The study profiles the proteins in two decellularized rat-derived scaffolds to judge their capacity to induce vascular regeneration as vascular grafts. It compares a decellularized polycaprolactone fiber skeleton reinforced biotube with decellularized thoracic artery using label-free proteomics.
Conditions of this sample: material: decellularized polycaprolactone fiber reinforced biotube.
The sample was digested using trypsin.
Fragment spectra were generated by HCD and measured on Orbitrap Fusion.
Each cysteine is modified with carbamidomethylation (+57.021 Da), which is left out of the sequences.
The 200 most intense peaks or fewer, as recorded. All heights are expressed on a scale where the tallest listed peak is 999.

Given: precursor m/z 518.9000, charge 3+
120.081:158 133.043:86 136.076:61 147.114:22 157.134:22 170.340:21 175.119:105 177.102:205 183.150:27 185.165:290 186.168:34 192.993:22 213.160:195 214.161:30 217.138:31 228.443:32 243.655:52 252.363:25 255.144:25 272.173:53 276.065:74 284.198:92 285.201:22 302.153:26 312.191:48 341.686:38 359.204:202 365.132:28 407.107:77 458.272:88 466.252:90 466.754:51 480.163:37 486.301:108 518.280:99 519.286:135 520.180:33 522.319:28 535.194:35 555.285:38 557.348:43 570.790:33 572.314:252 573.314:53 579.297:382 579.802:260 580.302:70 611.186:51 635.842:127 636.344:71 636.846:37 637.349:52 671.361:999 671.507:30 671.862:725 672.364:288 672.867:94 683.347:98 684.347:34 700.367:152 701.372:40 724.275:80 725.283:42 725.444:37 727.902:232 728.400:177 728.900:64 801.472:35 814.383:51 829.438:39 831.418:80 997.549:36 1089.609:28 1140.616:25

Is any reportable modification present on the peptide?
None to report.

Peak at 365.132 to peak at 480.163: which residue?
They sit 115.031 apart, and that matches aspartate (D) (residue mass 115.027).

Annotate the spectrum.
ion	m/z
y1 +R	175.119
y2 +P	272.173
y3 +S	359.204
y4 +V	458.272
y5 +N	572.314
y6 +Q	700.367
y7 +M	831.418
b3 +GFC	365.132
b4 +D	480.163
b5 +M	611.186
b6 +L	724.275
y2-NH3	255.144
y5-NH3	555.285
y6-NH3	683.347
y6-H2O++	341.686
y7-NH3	814.383
a2	177.102
int. CDM	407.107
immonium F	120.081
immonium C(cam)	133.043
y5 iso1	573.314
y6-NH3 iso1	684.347
y6 iso1	701.372
b6 iso1	725.283

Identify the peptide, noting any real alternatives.
GFCDMLMQNVSPR
Assignment confidence: very strong
Alternatives: none in contention

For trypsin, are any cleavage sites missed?
Missed sites: 0.

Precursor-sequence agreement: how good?
The deviation from the calculated m/z of 518.9002 is -0.5 ppm.

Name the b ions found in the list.
b3, b4, b5 and b6.